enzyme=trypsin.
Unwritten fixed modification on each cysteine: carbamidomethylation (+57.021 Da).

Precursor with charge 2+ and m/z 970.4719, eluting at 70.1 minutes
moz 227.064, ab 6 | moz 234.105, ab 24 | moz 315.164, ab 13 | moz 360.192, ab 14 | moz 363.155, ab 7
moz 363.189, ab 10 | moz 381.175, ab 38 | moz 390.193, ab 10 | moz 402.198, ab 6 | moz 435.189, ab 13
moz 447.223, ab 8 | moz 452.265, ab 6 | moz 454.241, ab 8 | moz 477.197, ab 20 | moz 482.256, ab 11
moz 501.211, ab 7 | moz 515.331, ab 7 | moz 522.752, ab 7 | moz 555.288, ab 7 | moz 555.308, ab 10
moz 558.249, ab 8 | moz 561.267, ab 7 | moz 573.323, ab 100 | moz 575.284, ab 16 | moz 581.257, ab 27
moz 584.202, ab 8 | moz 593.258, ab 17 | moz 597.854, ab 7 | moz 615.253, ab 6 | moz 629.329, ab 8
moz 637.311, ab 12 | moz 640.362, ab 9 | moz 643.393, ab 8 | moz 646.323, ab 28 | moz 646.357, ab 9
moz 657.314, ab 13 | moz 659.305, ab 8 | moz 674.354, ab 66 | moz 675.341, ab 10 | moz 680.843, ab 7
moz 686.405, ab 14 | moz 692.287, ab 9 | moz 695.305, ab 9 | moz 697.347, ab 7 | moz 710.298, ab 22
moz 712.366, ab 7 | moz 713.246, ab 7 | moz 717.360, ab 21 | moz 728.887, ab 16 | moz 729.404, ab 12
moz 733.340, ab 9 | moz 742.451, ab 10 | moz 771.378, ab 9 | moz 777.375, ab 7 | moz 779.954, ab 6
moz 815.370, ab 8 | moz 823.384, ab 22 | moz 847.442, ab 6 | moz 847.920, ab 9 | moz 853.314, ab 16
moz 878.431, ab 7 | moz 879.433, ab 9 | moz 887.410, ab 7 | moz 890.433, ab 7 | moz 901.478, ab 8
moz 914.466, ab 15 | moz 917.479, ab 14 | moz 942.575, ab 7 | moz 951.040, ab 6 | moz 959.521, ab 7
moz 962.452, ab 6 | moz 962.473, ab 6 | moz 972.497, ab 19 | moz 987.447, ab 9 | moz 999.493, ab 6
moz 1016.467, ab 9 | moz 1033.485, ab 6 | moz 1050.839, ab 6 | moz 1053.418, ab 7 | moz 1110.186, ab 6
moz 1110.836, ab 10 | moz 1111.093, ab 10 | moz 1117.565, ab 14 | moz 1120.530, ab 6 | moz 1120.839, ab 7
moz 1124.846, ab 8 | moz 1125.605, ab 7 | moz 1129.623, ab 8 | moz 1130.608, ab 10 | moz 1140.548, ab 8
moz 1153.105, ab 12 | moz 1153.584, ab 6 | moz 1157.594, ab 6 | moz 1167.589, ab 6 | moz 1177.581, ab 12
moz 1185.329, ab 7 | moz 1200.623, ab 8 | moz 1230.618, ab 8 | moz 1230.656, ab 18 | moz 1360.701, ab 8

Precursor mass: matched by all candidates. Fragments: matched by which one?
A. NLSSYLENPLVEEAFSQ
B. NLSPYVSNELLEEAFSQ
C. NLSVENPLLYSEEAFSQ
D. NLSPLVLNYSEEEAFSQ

Option B, NLSPYVSNELLEEAFSQ. Matches (b and y ions) = 7 for A, 10 for B, 7 for C and 6 for D.

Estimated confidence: secure, 99%
Fragment assignments:
y2+ 234.105
b3+ 315.164
int PYV 360.192
y3+ 381.175
y4-NH3+ 435.189
int SPYV 447.223
int EEAF 477.197
b5-NH3+ 558.249
int PYVSN 561.267
b5+ 575.284
y5+ 581.257
a6+ 646.357
b6-NH3+ 657.314
b6+ 674.354
y6-H2O+ 692.287
y6+ 710.298
y7+ 823.384
b9-NH3+ 987.447
b10+ 1117.565
b11+ 1230.618